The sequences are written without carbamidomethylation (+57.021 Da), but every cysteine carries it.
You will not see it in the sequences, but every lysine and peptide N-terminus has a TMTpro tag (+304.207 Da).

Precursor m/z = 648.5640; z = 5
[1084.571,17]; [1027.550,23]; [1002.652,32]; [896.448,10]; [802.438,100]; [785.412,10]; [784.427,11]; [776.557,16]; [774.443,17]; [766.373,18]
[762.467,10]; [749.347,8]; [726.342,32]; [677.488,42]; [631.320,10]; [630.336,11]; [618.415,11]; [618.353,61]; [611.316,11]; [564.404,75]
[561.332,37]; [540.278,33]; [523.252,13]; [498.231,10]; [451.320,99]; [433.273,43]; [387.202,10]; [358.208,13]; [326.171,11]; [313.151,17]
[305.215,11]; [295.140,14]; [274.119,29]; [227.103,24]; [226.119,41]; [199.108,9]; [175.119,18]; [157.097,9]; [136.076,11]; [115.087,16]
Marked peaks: 451.32 = y1 +K | 564.40 = y2 +L | 677.49 = y3 +L | 776.56 = y4 +V | 1002.65 = y6 +PE | 433.27 = b1 +Q | 561.33 = b2 +Q | 618.35 = b3 +G | 802.44 = b5 +PS | 1027.55 = b7 +PQ | 1084.57 = b8 +G | 762.47 = y11-18^2+ | 784.43 = b5-18 | 785.41 = b5-17 | 774.44 = a5 | 199.11 = internal PE-28 | 226.12 = internal PQ | 227.10 = internal PE | 295.14 = internal SPQ-18 | 313.15 = internal SPQ | 326.17 = internal PEV | 498.23 = internal PQGSQ | 540.28 = internal PQSLN | 611.32 = internal PQGSQL | 305.22 = whole tag
Sequence: QQGPSPQGSQLDVAPQSLNPEVLLK, probability 0.90
PTMs: only the fixed ones
Calculated mass: 3237.7854 Da
Error: -0.6 ppm
Matched intensity: 78%
Cleavages seen: 11 of 24
Observed mass: 3237.784 Da
Stretches of unproven order: P4-S5, P6-Q7, S9-N19, P20-E21

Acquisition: The material is from Rattus norvegicus. Sample conditions: material: hippocampus; time: young adult (8 weeks old at start); tmt mix: ethanol gavage and water gavage rats; fraction: 1. Protein digestion was performed with trypsin. The experiment used Q Exactive HF as its mass spectrometer.